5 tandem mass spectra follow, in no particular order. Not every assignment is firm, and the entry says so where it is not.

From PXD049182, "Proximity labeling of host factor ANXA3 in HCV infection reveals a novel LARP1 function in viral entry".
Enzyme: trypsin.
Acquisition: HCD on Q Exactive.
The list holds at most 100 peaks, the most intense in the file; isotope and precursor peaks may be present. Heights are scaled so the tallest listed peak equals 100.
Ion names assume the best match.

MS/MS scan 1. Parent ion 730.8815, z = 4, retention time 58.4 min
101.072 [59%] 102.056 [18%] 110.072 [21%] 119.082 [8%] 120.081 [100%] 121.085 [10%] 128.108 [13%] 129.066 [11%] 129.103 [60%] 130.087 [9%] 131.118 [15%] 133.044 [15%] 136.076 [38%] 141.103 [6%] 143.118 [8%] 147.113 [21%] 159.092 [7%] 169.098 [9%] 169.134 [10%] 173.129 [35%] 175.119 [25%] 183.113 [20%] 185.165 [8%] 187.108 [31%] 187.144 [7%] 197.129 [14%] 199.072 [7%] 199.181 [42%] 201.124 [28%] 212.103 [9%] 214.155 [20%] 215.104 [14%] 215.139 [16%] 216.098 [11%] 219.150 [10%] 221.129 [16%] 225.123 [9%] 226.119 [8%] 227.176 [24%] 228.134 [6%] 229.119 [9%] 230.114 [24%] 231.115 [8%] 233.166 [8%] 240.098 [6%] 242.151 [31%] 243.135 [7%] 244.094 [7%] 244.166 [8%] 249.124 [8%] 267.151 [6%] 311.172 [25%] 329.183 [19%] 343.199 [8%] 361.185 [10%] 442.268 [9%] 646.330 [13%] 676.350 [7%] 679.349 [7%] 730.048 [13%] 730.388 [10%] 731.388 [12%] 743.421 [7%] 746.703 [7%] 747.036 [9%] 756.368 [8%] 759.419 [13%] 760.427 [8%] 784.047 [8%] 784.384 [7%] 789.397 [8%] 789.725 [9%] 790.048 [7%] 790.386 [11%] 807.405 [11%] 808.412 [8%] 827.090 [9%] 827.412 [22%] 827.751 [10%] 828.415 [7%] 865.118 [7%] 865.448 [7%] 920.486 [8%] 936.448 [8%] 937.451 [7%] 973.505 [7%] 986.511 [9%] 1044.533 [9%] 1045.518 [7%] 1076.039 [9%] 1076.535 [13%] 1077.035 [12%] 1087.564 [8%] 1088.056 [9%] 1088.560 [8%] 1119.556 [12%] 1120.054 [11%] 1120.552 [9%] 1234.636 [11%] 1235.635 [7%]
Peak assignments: 120.081 (immonium F) | 129.103 (y1-H2O) | 101.072 (immonium Q) | 173.129 (a2) | 201.124 (b2) | 311.172 (b3-H2O) | 147.113 (y1) | 183.113 (b2-H2O) | 329.183 (b3) | 102.056 (immonium E) | 133.044 (immonium C(cam)) | 1076.535 (y17++ 13C) | 1077.035 (y17++ 13C2) | 1119.556 (y18++) | 807.405 (y6) | 790.386 (y6-NH3) | 1120.054 (y18++ 13C) | 121.085 (immonium F 13C) | 1120.552 (y18++ 13C2) | 442.268 (b4) | 1076.039 (y17++) | 747.036 (y18+++ 13C) | 789.725 (y19+++ 13C) | 827.090 (y20+++) | 130.087 (y1-NH3) | 808.412 (y6 13C) | 789.397 (y19+++) | 920.486 (y7) | 343.199 (int(TQI)) | 746.703 (y18+++) | 679.349 (y5)
Candidate sequences:
* VTQILQSPAFREDLEC[+57.0215]LIQEQM[+15.9949]KK (fairly high, 90%)
Modifications: carbamidomethylation on C16 and oxidation on M22 | Monoisotopic mass: 2919.4834 Da | Precursor error: +4.6 ppm

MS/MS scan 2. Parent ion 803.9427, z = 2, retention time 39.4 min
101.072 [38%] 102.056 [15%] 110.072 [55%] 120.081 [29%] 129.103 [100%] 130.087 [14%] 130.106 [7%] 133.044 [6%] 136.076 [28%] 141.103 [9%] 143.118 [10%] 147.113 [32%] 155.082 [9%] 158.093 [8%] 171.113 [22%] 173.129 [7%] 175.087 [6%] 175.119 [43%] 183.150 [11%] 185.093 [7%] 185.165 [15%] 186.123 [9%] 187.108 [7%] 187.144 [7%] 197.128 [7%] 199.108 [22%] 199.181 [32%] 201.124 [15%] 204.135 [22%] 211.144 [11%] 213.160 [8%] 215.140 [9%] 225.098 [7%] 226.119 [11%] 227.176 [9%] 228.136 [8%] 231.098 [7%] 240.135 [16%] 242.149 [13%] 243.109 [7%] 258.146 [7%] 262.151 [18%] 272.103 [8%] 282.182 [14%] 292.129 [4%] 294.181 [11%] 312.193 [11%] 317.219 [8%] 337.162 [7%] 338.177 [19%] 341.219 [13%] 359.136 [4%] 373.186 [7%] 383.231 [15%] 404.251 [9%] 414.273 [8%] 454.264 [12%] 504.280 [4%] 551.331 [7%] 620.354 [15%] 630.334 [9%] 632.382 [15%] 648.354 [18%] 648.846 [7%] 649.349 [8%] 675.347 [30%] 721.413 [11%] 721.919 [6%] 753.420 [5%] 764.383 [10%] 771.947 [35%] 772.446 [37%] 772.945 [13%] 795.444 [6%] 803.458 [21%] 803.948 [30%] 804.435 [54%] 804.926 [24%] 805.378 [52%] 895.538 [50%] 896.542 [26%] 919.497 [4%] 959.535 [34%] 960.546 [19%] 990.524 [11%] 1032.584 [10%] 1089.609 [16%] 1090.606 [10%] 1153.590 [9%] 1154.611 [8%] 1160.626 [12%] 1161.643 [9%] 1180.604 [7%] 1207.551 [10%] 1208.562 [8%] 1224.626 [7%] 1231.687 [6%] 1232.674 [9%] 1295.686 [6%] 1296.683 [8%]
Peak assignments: 110.072 (immonium H) | 895.538 (y8-CH4SO) | 175.119 (y1) | 772.446 (p-CH4SO++ 13C) | 771.947 (p-CH4SO++) | 959.535 (y8) | 803.948 (p++) | 896.542 (y8-CH4SO 13C) | 171.113 (a2) | 199.108 (b2) | 960.546 (y8 13C) | 648.354 (b7) | 620.354 (a7) | 383.231 (b4) | 282.182 (int(PIA)) | 772.945 (p-CH4SO++ 13C2) | 341.219 (int(NLL)) | 454.264 (b5) | 294.181 (b3-H2O) | 312.193 (b3) | 630.334 (b7-H2O) | 158.093 (y1-NH3) | 1296.683 (y12 13C) | 337.162 (int(AAGH)) | 1295.686 (y12) | 1231.687 (y12-CH4SO) | 795.444 (p-NH3++) | 753.420 (y14++)
Candidate sequences:
* TPIAAGHPSM[+15.9949]NLLLR (high, 99%)
Modifications: oxidation on M10 | Monoisotopic mass: 1605.8661 Da | Precursor error: +3.0 ppm

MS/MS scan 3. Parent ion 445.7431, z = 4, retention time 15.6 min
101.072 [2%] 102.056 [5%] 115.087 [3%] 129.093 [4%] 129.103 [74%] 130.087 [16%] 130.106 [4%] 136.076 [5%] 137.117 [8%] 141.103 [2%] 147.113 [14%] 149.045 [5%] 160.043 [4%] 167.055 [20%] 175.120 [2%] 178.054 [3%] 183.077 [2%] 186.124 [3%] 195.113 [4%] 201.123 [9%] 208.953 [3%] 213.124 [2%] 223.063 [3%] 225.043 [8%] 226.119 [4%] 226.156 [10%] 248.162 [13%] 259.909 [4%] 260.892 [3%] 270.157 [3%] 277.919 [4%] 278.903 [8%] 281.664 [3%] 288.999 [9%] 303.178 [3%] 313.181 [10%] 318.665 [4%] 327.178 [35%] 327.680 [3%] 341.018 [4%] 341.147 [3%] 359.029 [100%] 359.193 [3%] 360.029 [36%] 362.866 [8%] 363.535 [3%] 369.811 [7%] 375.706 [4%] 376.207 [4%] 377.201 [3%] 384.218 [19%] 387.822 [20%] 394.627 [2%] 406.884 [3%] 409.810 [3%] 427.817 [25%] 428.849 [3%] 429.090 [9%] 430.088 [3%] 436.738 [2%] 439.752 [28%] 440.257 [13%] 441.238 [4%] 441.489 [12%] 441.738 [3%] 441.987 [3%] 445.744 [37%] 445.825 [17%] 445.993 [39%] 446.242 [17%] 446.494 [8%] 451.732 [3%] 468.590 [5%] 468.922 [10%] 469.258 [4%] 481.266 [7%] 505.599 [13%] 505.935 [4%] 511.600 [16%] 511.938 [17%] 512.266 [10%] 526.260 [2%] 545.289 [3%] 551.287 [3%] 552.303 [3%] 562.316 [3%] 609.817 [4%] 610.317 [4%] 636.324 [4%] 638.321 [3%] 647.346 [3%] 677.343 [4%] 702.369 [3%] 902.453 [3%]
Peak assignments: 129.103 (y1-H2O) | 445.993 (p++++ 13C) | 445.744 (p++++) | 327.178 (b5++) | 439.752 (b7++) | 446.242 (p++++ 13C2) | 511.938 (b13+++ 13C) | 511.600 (b13+++) | 130.087 (y1-NH3) | 147.113 (y1) | 440.257 (b7++ 13C) | 248.162 (y2) | 441.489 (p-NH3++++) | 446.494 (p++++ 13C3) | 102.056 (immonium E) | 468.590 (b12+++) | 677.343 (y6) | 610.317 (b10++ 13C) | 636.324 (b5-NH3) | 375.706 (b6++) | 130.106 (y1-H2O 13C) | 441.238 (p-H2O++++) | 376.207 (b6++ 13C) | 609.817 (b10++) | 318.665 (b5-NH3++) | 270.157 (b4++) | 327.680 (b5++ 13C) | 441.987 (p-NH3++++ 13C2) | 545.289 (b14+++) | 377.201 (y3) | 552.303 (b9++) | 902.453 (y8) | 638.321 (b11++) | 441.738 (p-NH3++++ 13C) | 702.369 (b12++) | 562.316 (y5) | 451.732 (y8++) | 341.147 (int(PEN)) | 406.884 (b10+++) | 359.193 (y3-H2O) | 281.664 (y5++) | 526.260 (int(PQDGK)) | 101.072 (immonium Q)
Candidate sequences:
* RRPENPKPQDGKETK (high, 99%)
Modifications: none | Monoisotopic mass: 1778.9387 Da | Precursor error: +2.6 ppm

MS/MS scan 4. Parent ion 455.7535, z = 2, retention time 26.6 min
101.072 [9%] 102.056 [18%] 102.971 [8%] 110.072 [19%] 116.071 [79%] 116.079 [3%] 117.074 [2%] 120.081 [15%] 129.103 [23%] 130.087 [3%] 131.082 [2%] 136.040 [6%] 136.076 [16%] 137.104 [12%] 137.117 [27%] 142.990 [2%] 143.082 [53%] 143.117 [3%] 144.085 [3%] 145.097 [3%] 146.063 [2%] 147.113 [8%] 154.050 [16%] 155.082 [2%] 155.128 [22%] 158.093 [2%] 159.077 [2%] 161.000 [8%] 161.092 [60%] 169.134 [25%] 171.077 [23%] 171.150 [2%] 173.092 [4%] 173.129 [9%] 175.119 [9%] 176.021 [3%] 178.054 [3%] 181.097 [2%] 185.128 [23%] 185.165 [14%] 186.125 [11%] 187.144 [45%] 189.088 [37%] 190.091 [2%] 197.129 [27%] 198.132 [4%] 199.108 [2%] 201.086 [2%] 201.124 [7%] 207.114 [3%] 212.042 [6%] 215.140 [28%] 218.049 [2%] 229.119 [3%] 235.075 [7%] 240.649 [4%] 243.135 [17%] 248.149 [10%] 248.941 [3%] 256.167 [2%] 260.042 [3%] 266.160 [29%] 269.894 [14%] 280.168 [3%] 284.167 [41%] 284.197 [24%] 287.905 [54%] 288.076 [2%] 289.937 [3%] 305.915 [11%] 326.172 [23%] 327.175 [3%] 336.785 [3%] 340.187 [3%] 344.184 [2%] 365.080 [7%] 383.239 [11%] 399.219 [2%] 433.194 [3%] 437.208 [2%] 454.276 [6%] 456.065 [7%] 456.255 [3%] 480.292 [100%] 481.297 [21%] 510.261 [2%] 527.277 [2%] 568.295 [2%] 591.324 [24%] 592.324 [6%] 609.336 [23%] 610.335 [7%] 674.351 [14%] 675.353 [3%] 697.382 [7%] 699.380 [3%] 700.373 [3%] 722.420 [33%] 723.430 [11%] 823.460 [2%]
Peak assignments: 161.092 (a2) | 284.167 (y2) | 189.088 (b2) | 722.420 (y6) | 266.160 (y2-H2O) | 129.103 (y1-H2O) | 171.077 (b2-H2O) | 110.072 (immonium H) | 102.056 (immonium E) | 723.430 (y6 13C) | 147.113 (y1) | 340.187 (int(LPE)) | 130.087 (y1-NH3) | 190.091 (b2 13C) | 510.261 (y4)
Candidate sequences:
* TSVLPEHK (medium, 75%)
* TSLVPEHK (very low, 5%)
* anything else (very low, 20%)
Two adjacent residues could be the other way round.

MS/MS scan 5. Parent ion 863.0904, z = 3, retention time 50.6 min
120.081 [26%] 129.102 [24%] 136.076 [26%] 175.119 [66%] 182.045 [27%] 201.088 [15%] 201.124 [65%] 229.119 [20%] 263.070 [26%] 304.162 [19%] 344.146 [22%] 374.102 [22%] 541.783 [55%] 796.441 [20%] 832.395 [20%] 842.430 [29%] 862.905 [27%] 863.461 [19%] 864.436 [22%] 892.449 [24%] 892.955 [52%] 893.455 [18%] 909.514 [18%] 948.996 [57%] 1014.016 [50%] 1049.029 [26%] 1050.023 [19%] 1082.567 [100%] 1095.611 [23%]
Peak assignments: 175.119 (y1) | 201.124 (a2) | 948.996 (y16++) | 1049.029 (y18++) | 263.070 (int(DM[+15.9949])) | 892.449 (y15++) | 1095.611 (y9) | 344.146 (b3) | 796.441 (y6) | 229.119 (b2) | 304.162 (y2) | 909.514 (y7) | 201.088 (int(AE))
Candidate sequences:
* VEDM[+15.9949]AELTC[+57.0215]LNEASVLHNLKER (fairly high, 90%)
Modifications: oxidation on M4 and carbamidomethylation on C9 | Monoisotopic mass: 2586.2418 Da | Precursor error: +2.9 ppm